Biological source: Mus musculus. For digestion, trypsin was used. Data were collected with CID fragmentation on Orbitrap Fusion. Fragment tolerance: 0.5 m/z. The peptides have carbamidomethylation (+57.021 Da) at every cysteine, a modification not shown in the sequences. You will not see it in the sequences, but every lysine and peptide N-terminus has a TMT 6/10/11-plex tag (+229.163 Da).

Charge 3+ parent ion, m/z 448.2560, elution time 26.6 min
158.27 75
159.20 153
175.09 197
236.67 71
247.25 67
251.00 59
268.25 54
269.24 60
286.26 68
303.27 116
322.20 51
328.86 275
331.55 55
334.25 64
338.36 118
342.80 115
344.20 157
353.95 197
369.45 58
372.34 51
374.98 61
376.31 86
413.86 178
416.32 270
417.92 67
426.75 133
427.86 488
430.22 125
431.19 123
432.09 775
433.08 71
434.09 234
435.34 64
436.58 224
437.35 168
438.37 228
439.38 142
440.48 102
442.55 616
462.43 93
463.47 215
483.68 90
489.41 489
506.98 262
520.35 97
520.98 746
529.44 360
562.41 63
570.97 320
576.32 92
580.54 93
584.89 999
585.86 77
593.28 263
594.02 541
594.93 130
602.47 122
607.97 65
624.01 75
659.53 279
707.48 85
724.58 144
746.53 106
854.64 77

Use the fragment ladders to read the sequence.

The precursor is at m/z 448.2560, its charge is 3+, and its neutral mass is 1341.746 Da.

y ladder, read from the C-terminal end, beginning with water plus a proton (19.018):
y1 175.09: +156.07 = R
y2 303.27: +128.18 = Q
y3 489.41: +186.14 = W
y4 602.47: +113.06 = L/I
y5 659.53: +57.06 = G
y6 746.53: +87.00 = S
What is left from the last y ion to MH+: 596.22 = an unresolved gap

Putting the steps together: [596.22 Da]SGLWQR. This is not a full sequence. Leu and Ile weigh the same, so both are written L.

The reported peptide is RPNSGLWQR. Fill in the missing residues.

- [+229.1629]-RPN: calculated 596.360, observed 596.22
The whole peptide comes to 1341.747 Da, against 1341.746 measured.

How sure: near certain
Fragment matches: y_1 (175.09), y_2 (303.27), y_3 (489.41), y_4 (602.47), y_5 (659.53), y_6 (746.53), b_4(2+) (342.80), b_6 (854.64), b_6(2+) (427.86), b_7(2+) (520.98), b_8(2+) (584.89), y_1-NH3 (158.27), y_2-NH3 (286.26), b_3-NH3 (580.54), p-H2O(3+) (442.55), imm W (159.20)